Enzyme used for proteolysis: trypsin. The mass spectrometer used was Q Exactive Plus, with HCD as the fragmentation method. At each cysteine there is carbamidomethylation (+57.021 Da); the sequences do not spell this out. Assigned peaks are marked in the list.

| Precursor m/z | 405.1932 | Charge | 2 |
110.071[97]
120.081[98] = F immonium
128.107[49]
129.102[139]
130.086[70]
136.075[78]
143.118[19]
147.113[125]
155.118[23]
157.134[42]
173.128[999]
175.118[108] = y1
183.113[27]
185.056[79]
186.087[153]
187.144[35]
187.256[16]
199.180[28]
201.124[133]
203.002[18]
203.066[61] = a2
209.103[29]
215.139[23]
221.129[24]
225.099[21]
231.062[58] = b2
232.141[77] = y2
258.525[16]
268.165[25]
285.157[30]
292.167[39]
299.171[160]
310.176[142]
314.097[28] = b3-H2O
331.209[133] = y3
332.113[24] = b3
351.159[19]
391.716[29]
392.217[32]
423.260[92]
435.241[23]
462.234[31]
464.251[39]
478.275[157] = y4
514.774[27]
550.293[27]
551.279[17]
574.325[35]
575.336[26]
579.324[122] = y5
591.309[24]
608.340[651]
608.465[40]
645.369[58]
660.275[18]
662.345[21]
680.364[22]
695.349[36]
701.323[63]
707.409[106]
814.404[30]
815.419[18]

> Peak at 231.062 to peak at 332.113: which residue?
gap=101.051; residue=threonine (T); residue mass=101.048

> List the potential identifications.
- DDTFVGR (98%)